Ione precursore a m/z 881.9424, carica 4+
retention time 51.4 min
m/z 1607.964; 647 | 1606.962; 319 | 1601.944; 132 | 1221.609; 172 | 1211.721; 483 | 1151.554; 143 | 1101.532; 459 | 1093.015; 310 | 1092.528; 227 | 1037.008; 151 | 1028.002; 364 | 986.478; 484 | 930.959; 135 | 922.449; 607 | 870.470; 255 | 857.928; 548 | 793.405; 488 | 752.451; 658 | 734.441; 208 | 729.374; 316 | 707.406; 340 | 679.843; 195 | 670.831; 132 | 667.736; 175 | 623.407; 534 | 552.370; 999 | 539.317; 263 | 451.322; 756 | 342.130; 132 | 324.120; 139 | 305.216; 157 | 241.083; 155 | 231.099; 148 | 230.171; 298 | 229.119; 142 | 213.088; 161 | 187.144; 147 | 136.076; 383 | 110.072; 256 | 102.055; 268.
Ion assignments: 451.322 = y1 +K(+304.21), 552.370 = y2 +T, 623.407 = y3 +A, 752.451 = y4 +E, 539.317 = b2 +(+304.21)-SF, 707.406 = b4 +PA, 870.470 = b5 +Y, 1221.609 = b8 +YTS, 679.843 = b9++ +H, 729.374 = b10++ +V, 793.405 = b11++ +Q, 857.928 = b12++ +E, 922.449 = b13++ +E, 986.478 = b14++ +Q, 1037.008 = b15++ +T, 1101.532 = b16++ +E, 734.441 = y4-H2O, 670.831 = b9-H2O++, 1028.002 = b15-H2O++, 1092.528 = b16-H2O++, 1093.015 = b16-NH3++, 213.088 = int(TE-H2O), 229.119 = int(EV), 231.099 = int(TE), 102.055 = E immonium, 110.072 = H immonium, 136.076 = Y immonium, 305.216 = intact tag
Sequences that fit:
1. (+304.21)-SFPAYYTSHVQEEQTEVEETIEATK(+304.21) (probable)
PTMs: a TMTpro tag on the N-terminus and a TMTpro tag on K25 | Calculated monoisotopic mass: 3523.7492 Da | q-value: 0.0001 | Source protein: Neurofilament light polypeptide (Nefl, P08551) | Taxon: Mus musculus | Precursor neutral mass: 3523.740 Da

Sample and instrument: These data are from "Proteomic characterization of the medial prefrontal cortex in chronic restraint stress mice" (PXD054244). The biological source of the sample is Mus musculus. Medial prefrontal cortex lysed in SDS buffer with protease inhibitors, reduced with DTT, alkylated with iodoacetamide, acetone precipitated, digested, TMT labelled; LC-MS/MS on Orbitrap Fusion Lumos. The sample: material: medial prefrontal cortex. Protein cleavage by trypsin. The instrument was Orbitrap Fusion Lumos.